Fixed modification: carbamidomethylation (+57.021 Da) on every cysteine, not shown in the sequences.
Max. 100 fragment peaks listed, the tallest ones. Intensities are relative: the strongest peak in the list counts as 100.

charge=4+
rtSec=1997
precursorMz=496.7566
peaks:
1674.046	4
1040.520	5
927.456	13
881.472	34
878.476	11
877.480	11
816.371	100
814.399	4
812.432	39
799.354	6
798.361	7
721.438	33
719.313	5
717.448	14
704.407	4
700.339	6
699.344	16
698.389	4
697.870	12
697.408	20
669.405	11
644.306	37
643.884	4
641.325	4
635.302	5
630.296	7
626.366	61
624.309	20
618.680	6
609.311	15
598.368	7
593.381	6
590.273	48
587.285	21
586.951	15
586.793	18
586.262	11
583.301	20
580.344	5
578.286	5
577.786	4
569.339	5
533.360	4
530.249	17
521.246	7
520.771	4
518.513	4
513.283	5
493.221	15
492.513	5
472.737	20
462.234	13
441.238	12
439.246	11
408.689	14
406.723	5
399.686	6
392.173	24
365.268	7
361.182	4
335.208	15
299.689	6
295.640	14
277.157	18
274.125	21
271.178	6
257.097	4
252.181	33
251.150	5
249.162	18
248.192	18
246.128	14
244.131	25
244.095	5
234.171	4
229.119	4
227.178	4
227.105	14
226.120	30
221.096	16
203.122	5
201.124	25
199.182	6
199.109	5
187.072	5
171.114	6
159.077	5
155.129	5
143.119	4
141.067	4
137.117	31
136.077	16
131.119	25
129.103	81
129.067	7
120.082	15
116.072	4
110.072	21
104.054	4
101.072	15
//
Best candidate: LLRDAGADLDKPEPTCGR, 99%
Calculated monoisotopic mass: 1982.9844 Da
Precursor mass error: +6.5 ppm
Intensity explained: 39%
Bonds covered: 13 of 17
Organism: Homo sapiens
Order taken from the database: R3-A5, C16-R18
Fragment annotation: y3 = 392.17 | y4 = 493.22 | y5 = 590.27 | y5++ = 295.64 | y6 = 719.31 | y7 = 816.37 | y7++ = 408.69 | y8++ = 472.74 | y9++ = 530.25 | y10++ = 586.79 | y11++ = 644.31 | y17+++ = 624.31 | b2 = 227.18 | b5 = 569.34 | b6 = 626.37 | b7 = 697.41 | b8 = 812.43 | b10++ = 520.77 | b13++ = 697.87 | y7-H2O = 798.36 | y7-H2O++ = 399.69 | y9-H2O++ = 521.25 | y10-H2O++ = 577.79 | y11-H2O++ = 635.30 | y17-NH3++ = 927.46 | b3-H2O = 365.27 | a2 = 199.18 | a6 = 598.37 | a7 = 669.41 | int DAG = 244.10 | y10-H2O++ isotope = 578.29

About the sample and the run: The material is from Homo sapiens. The digest was prepared with trypsin. Fragmentation = HCD.